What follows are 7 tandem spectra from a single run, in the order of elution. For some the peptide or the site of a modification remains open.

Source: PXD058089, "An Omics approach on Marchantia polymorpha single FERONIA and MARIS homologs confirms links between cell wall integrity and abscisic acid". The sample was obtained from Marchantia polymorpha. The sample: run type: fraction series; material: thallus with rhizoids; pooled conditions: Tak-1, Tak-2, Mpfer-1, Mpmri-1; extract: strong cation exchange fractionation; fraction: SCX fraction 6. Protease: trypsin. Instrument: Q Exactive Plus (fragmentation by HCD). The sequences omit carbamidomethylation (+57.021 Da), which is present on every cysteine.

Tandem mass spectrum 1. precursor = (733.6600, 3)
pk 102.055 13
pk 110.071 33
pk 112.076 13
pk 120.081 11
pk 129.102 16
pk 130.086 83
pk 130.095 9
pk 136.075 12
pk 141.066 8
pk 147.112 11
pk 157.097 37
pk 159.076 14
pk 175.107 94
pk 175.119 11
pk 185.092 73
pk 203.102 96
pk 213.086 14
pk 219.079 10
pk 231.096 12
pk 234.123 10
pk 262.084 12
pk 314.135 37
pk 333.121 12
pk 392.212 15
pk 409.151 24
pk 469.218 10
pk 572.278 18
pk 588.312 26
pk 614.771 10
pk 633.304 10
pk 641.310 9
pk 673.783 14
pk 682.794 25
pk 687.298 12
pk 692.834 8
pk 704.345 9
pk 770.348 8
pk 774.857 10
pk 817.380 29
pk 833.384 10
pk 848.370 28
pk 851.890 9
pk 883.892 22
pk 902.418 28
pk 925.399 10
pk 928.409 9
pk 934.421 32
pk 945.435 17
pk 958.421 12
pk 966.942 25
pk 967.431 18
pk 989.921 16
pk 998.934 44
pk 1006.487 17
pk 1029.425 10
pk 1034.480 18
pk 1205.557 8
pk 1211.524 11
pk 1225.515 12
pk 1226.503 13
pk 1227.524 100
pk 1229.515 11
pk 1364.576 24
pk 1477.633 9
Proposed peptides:
1) TTETAM[+15.9949]AIHP[+15.9949]TYYDENGPR, very low
2) TTETAM[+15.9949]AIH[+15.9949]PTYYDENGPR, very low
Localization is not certain.
Ions assigned for the leading candidate: y(1) = 175.12 | y(5) = 572.28 | y(6) = 687.30 | y(10) = 1227.52 | y(11) = 1364.58 | y(11)²⁺ = 682.79 | y(13)²⁺ = 774.86 | y(14)²⁺ = 848.37 | y(15)²⁺ = 883.89 | y(16)²⁺ = 934.42 | y(17)²⁺ = 998.93 | b(2) = 203.10 | y(11)-H2O²⁺ = 673.78 | y(15)-CH4SO²⁺ = 851.89 | y(16)-CH4SO²⁺ = 902.42 | y(16)-H2O²⁺ = 925.40 | y(17)-CH4SO²⁺ = 966.94 | y(17)-H2O²⁺ = 989.92 | b(2)-H2O = 185.09 | b(3)-H2O = 314.14 | b(8)-H2O = 817.38 | a(2) = 175.11 | internal TE-H2O = 213.09 | internal AM[+15.9949] = 219.08 | internal TE = 231.10 | internal M[+15.9949]AIH = 469.22 | immonium E = 102.06 | immonium H = 110.07 | immonium Y = 136.08

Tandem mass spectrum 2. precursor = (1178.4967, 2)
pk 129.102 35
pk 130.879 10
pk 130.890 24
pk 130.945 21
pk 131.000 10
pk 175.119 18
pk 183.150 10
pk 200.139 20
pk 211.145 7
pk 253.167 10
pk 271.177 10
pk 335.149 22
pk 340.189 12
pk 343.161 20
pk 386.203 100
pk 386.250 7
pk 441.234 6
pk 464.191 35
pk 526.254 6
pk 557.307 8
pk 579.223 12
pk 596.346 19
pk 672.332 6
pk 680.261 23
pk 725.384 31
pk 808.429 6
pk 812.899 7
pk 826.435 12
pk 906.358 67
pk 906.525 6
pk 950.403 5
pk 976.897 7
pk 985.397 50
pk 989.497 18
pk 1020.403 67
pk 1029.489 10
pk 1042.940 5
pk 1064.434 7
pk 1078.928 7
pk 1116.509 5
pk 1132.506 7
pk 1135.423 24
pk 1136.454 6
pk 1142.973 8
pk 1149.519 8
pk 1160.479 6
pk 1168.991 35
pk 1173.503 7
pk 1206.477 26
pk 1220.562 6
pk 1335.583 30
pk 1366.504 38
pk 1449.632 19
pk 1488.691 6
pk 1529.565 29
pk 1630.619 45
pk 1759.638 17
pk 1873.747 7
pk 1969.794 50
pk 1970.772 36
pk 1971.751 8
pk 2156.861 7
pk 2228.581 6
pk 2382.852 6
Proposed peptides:
1) AKADPLETYCADNPETDECR picked at isotope +1, high
Ions assigned: y(1) = 175.12 | y(2) = 335.15 | y(3) = 464.19 | y(4) = 579.22 | y(5) = 680.26 | y(7) = 906.36 | y(8) = 1020.40 | y(9) = 1135.42 | y(10) = 1206.48 | y(11) = 1366.50 | y(12) = 1529.57 | y(13) = 1630.62 | y(14) = 1759.64 | y(16) = 1969.79 | y(16)²⁺ = 985.40 | b(2) = 200.14 | b(3) = 271.18 | b(4) = 386.20 | b(6) = 596.35 | b(7) = 725.38 | b(8) = 826.44 | b(9) = 989.50 | b(10) = 1149.52 | b(11) = 1220.56 | b(12) = 1335.58 | b(13) = 1449.63 | y(16)-NH3²⁺ = 976.90 | b(3)-H2O = 253.17 | b(8)-H2O = 808.43 | b(10)-NH3 = 1132.51 | p-H2O²⁺ = 1168.99 | internal PL-CO = 183.15 | internal PL = 211.15 | internal PLE = 340.19 | internal PLET = 441.23

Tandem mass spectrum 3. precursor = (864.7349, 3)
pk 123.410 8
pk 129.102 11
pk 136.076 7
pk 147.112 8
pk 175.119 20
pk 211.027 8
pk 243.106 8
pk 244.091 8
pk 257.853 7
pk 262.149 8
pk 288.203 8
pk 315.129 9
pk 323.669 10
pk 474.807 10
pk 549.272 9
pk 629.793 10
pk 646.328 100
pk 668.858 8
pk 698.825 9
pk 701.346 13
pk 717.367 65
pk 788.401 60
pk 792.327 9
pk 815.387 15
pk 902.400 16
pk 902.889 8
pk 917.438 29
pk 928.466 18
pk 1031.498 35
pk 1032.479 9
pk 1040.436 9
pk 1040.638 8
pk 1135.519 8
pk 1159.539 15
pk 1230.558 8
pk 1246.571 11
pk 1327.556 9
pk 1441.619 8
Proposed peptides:
1) KDSEQLNLGGDTSSGANEAAPTWSR picked at isotope +1, high
Ions assigned: y(1) = 175.12 | y(2) = 262.15 | y(4) = 549.27 | y(5) = 646.33 | y(5)²⁺ = 323.67 | y(6) = 717.37 | y(7) = 788.40 | y(8) = 917.44 | y(9) = 1031.50 | y(11) = 1159.54 | y(12) = 1246.57 | b(6) = 701.35 | b(7) = 815.39 | b(8) = 928.47 | b(12)²⁺ = 629.79 | b(18)²⁺ = 902.40 | internal GAN = 243.11 | internal NE = 244.09 | internal ANE = 315.13

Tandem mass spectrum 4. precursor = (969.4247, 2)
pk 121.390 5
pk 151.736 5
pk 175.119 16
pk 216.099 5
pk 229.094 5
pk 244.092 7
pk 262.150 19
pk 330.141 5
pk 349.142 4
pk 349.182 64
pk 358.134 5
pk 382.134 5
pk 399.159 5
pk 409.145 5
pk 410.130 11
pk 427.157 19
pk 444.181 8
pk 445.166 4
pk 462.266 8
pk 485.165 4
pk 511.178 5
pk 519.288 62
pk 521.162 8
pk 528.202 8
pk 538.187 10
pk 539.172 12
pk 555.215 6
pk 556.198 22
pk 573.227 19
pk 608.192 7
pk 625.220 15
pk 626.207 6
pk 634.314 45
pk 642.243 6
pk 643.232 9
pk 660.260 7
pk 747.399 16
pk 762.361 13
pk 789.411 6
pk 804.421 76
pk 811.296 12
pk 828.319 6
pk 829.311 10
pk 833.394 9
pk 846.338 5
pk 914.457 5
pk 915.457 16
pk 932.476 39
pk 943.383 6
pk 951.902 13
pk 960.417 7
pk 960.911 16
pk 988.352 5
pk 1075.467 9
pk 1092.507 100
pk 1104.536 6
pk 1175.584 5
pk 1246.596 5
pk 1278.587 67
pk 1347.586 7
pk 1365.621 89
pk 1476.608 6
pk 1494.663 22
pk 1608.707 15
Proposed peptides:
1) AGSNNESWCQGLDGLSSR, high
Ions assigned: y(1) = 175.12 | y(2) = 262.15 | y(3) = 349.18 | y(4) = 462.27 | y(5) = 519.29 | y(6) = 634.31 | y(7) = 747.40 | y(8) = 804.42 | y(9) = 932.48 | y(10) = 1092.51 | y(11) = 1278.59 | y(12) = 1365.62 | y(13) = 1494.66 | y(14) = 1608.71 | b(3) = 216.10 | b(4) = 330.14 | b(5) = 444.18 | b(6) = 573.23 | b(7) = 660.26 | b(8) = 846.34 | y(9)-NH3 = 915.46 | b(5)-NH3 = 427.16 | b(6)-H2O = 555.22 | b(6)-NH3 = 556.20 | b(7)-H2O = 642.24 | b(7)-NH3 = 643.23 | b(8)-H2O = 828.32 | b(8)-NH3 = 829.31 | b(9)-H2O = 988.35 | p-H2O²⁺ = 960.42 | p-NH3²⁺ = 960.91 | internal NN = 229.09 | internal NE = 244.09 | internal NNE = 358.13 | internal SNNE = 445.17

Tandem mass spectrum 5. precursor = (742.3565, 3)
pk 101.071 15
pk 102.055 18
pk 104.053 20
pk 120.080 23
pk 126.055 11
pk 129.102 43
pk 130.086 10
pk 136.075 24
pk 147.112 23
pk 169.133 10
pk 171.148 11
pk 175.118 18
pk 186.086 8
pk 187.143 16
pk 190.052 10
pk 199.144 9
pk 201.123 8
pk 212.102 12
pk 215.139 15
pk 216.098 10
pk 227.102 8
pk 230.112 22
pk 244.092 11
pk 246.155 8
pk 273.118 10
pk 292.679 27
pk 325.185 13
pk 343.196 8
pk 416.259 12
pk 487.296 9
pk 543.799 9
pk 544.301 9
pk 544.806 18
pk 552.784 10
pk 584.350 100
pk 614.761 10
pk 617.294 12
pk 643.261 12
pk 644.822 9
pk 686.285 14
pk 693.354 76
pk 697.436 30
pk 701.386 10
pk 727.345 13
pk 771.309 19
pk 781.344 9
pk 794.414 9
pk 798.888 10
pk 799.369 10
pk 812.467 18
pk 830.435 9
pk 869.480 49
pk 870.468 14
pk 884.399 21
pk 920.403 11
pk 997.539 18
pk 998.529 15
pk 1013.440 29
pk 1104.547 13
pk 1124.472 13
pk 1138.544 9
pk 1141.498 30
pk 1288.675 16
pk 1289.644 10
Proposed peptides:
1) KFS[+79.9663]SGVLEENGGAGDLPAGLAR, low
2) KFSS[+79.9663]GVLEENGGAGDLPAGLAR, low
Localization is not certain.
Ions assigned for the leading candidate: y(1) = 175.12 | y(2) = 246.16 | y(4) = 416.26 | y(5) = 487.30 | y(6) = 584.35 | y(6)²⁺ = 292.68 | y(7) = 697.44 | y(8) = 812.47 | y(9) = 869.48 | y(11) = 997.54 | b(6) = 686.29 | b(7) = 799.37 | b(11)²⁺ = 614.76 | b(7)-H3PO4 = 701.39 | b(8)-H3PO4 = 830.44 | internal GGA = 186.09 | internal AGD = 244.09 | immonium E = 102.06 | immonium F = 120.08

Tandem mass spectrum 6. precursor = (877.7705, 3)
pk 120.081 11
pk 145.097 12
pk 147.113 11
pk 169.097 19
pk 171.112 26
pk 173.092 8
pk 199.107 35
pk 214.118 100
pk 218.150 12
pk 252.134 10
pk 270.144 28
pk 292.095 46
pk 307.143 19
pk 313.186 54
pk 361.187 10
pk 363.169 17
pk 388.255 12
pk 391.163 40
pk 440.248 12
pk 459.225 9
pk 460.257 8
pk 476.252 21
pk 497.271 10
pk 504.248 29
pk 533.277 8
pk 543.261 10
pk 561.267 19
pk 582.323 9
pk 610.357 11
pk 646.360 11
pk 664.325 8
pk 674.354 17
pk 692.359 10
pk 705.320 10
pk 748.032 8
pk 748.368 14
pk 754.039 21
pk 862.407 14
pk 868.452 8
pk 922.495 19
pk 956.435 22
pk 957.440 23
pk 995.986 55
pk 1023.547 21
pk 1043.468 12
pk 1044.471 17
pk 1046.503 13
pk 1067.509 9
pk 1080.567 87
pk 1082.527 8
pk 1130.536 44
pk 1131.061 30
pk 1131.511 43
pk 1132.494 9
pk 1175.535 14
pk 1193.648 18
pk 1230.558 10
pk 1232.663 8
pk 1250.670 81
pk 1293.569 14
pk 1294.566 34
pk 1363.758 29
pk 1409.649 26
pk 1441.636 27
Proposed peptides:
1) TAPTPATPAVGSAVPHPDEDIWICK picked at isotope +1, fairly high
Ions assigned: y(1) = 147.11 | y(2) = 307.14 | y(9) = 1175.54 | y(11) = 1409.65 | y(15)²⁺ = 862.41 | y(18)²⁺ = 995.99 | y(19)²⁺ = 1046.50 | b(2) = 173.09 | b(3) = 270.14 | b(3)-H2O = 252.13 | a(2) = 145.10

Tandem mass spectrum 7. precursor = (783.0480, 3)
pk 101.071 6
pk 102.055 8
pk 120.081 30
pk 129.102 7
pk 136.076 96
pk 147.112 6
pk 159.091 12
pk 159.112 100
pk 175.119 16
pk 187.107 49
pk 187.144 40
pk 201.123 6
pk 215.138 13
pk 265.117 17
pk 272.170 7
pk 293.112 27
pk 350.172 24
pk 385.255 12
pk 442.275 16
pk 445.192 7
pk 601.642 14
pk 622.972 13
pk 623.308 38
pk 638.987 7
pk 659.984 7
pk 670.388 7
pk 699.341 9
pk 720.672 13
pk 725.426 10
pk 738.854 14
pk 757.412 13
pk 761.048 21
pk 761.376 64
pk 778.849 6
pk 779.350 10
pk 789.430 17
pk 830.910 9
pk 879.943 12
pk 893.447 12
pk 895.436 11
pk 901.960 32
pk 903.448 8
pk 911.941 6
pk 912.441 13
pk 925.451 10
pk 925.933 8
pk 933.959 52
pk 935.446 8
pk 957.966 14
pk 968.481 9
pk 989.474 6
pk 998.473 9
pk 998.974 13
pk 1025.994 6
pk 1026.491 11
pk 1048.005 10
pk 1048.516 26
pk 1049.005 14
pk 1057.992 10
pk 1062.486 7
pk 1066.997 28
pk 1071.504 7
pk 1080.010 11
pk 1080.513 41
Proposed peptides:
1) TIDDIEALPTPSEWSGIDIPR and a sodium ion in place of a proton (+21.982 Da), position not fixed by the fragments, fairly high
Ions assigned: y(1) = 175.12 | y(2) = 272.17 | y(3) = 385.26 | y(6) = 670.39 | y(7) = 757.41 | y(13)²⁺ = 738.85 | y(15)²⁺ = 830.91 | y(16)²⁺ = 895.44 | y(19)²⁺ = 1067.00 | b(2) = 215.14 | b(4) = 445.19 | b(9) = 968.48 | y(19)-H2O²⁺ = 1057.99 | a(2) = 187.14 | immonium E = 102.06 | immonium W = 159.09